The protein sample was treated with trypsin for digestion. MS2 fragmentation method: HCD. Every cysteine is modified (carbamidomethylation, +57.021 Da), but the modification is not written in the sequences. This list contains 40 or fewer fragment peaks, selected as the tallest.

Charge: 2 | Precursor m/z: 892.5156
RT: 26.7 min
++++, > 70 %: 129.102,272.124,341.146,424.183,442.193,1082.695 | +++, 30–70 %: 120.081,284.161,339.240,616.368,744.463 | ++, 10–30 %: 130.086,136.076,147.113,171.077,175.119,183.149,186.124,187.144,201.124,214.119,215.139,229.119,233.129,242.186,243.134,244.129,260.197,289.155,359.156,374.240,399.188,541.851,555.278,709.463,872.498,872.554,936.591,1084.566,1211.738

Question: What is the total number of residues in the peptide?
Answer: Residues: 15.

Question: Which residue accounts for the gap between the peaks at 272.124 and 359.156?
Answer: The observed gap, 87.032, agrees with the residue mass of serine (S), 87.032.

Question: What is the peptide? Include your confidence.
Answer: [Carbamyl]-DLSTIEPLKKLENLK - 99%

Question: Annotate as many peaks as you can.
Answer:
147.11: y1
260.20: y2
374.24: y3
616.37: y5
744.46: y6
872.55: y7
1082.70: y9
541.85: y9(2+)
1211.74: y10
272.12: b2
359.16: b3
129.10: y1-H2O
130.09: y1-NH3
242.19: y2-H2O
341.15: b3-H2O
442.19: b4-H2O
555.28: b5-H2O
244.13: a2
187.14: internal-TI-CO
201.12: internal-LS
215.14: internal-TI
243.13: internal-IE
339.24: internal-PLK
709.46: internal-PLKKLE

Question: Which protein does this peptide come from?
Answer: Acidic leucine-rich nuclear phosphoprotein 32 family member A (ANP32A, P39687), residues 102 to 116.

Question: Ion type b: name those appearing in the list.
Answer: b2 and b3.

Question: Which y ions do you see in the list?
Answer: y1, y2, y3, y5, y6, y7, y9 and y10.

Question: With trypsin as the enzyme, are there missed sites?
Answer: The missed-cleavage count is 2, with no cut after K9 and K10.